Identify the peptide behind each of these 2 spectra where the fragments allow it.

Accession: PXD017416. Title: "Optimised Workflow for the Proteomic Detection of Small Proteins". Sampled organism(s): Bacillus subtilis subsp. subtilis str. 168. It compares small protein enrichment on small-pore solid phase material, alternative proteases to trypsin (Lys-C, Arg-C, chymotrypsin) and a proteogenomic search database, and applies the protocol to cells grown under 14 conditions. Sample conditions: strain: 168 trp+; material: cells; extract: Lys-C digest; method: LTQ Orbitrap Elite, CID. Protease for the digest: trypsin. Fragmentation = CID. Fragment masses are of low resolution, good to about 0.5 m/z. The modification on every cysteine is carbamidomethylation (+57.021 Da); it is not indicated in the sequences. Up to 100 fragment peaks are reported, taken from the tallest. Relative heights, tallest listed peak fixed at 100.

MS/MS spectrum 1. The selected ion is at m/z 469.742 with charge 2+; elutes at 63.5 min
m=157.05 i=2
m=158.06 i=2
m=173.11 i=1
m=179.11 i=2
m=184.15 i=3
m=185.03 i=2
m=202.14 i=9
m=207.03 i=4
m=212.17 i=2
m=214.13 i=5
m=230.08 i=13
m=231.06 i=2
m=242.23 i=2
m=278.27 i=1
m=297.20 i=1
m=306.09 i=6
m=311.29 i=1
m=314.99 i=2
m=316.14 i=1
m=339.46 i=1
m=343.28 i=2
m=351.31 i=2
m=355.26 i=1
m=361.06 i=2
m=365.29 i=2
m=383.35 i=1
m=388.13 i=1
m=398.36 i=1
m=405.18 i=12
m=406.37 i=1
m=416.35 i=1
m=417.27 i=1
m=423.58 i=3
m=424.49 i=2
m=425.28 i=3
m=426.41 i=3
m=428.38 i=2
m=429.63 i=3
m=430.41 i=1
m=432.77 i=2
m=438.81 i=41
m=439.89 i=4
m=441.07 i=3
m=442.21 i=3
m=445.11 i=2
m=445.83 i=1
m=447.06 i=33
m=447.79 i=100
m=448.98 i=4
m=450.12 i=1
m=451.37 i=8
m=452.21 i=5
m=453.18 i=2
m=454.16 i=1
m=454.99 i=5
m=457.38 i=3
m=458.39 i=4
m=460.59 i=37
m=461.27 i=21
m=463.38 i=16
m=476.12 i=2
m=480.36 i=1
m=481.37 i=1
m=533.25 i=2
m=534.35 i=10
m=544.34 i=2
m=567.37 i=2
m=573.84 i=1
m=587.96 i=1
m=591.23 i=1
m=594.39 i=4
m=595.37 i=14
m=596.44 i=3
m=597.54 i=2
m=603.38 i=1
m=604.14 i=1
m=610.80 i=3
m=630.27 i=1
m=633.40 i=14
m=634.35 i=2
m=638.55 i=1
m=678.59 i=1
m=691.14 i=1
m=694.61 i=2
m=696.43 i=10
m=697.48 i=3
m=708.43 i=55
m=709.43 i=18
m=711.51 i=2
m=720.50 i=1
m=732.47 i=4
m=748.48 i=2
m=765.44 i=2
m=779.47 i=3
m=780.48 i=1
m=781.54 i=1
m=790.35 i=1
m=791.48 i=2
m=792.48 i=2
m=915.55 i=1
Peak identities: y4 = 463.38, y5 +A = 534.35, y6 +V = 633.40, y7 +V = 732.47, b1 +[+43.0058]-Y = 207.03, b2 +V = 306.09, b3 +V = 405.18, b4 +A = 476.12, b4-H2O = 458.39, precursor-H2O 2+ = 460.59, y6 iso1 = 634.35
Ranking:
1) [+43.0058]-YVVAGQMK - 90%

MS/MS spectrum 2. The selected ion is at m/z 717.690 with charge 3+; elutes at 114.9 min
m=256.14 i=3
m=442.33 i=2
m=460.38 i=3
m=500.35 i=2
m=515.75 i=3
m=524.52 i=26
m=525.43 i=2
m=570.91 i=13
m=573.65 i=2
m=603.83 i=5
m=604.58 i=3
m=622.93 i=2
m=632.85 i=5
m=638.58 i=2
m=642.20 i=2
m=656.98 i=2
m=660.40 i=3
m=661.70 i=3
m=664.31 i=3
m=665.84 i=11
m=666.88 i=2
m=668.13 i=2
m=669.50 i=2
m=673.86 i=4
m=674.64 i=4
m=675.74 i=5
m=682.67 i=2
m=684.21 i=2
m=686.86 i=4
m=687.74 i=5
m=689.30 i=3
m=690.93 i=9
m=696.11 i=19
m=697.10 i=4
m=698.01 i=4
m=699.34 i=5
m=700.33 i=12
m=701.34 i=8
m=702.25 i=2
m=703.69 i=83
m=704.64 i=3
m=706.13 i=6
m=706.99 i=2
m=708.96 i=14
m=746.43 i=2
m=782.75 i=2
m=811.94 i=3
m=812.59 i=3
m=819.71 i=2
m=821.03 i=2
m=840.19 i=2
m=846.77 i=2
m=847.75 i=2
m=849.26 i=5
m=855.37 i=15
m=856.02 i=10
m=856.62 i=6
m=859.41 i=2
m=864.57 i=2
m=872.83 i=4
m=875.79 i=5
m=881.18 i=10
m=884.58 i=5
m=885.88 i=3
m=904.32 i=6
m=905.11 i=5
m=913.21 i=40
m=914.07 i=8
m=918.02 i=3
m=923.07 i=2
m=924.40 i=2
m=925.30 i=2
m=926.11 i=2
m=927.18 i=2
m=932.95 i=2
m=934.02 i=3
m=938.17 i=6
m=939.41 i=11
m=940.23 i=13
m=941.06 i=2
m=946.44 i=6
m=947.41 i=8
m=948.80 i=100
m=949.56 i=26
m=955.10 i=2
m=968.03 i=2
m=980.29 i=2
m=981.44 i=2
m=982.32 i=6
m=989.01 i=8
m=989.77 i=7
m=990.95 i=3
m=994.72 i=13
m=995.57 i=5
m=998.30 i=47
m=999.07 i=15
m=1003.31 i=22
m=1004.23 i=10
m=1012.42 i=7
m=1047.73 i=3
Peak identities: y8 2+ = 524.52, y14 2+ = 855.37, y14 3+ = 570.91, y15 2+ +D = 913.21, y16 2+ +A = 948.80, y17 2+ +V = 998.30, y17 3+ = 665.84, b2 +[+43.0058]-LV = 256.14, b6 = 660.40, b12 2+ = 708.96, b15 2+ +TNE = 881.18, b17 2+ +ML = 1003.31, y16-H2O 2+ = 939.41, y17-H2O 2+ = 989.01, b12-NH3 2+ or b12-H2O 2+ = 700.33
Ranking:
1) [+43.0058]-LVADSMSELDRRTNEMLK - 80%